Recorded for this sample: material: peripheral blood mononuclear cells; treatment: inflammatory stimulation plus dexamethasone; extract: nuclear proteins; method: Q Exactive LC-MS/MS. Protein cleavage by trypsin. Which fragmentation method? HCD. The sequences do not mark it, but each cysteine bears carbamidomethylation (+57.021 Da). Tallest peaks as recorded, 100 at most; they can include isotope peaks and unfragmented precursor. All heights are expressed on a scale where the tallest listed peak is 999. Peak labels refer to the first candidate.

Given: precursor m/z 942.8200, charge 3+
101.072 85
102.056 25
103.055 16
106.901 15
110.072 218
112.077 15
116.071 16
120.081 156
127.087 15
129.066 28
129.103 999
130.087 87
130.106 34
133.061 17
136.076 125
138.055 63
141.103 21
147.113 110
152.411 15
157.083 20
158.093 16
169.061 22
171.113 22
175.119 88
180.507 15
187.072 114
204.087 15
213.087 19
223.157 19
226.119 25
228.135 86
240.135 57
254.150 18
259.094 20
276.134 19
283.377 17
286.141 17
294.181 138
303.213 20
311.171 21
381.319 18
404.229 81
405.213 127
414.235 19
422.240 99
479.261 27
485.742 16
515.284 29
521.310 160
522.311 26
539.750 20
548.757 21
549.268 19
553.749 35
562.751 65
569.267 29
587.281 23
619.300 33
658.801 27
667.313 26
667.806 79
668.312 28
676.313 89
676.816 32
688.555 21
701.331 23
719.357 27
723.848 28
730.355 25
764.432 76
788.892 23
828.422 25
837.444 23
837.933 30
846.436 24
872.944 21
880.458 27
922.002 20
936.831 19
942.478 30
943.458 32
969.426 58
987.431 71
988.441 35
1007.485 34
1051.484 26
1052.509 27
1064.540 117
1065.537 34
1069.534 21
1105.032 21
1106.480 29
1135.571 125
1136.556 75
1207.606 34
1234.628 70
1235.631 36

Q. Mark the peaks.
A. y1 at 147.113 | y2 at 294.181 | y3 at 422.240 | y4 at 521.310 | y7 at 764.432 | y10 at 1064.540 | y11 at 1135.571 | y12 at 1234.628 | b2 at 187.072 | b3 at 286.141 | b4 at 414.235 | b5 at 515.284 | b9 at 987.431 | b10^2+ at 562.751 | b11^2+ at 619.300 | b12^2+ at 676.313 | b15^2+ at 846.436 | y1-18 at 129.103 | y1-17 at 130.087 | y3-18 at 404.229 | y3-17 at 405.213 | b2-18 at 169.061 | b9-18 at 969.426 | b10-18 at 1106.480 | b10-18^2+ at 553.749 | b12-18^2+ at 667.313 | b12-17^2+ at 667.806 | b13-18^2+ at 723.848 | b15-18^2+ at 837.444 | b15-17^2+ at 837.933 | b16-18^2+ at 872.944 | a1 at 102.056 | precursor-18^3+ at 936.831 | int(AG) at 129.066 | int(VA) at 171.113 | int(IN) at 228.135 | int(QF) at 276.134 | Imm-Q at 101.072 | Imm-H at 110.072 | Imm-F at 120.081 | y1-18 isotope at 130.106 | y4 isotope at 522.311 | b12-17^2+ isotope at 668.312 | b12^2+ isotope at 676.816 | b9 isotope at 988.441 | y10 isotope at 1065.537 | y12 isotope at 1235.631

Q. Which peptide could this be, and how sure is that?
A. EGVKTENNDHINLKVAGQDGSVVQFK
Estimated confidence: near certain

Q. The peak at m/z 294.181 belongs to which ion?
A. m/z 294.181, ion y2, the last 2 residues (FK), charge 1+.

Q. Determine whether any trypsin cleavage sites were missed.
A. 2, after K4 and K14.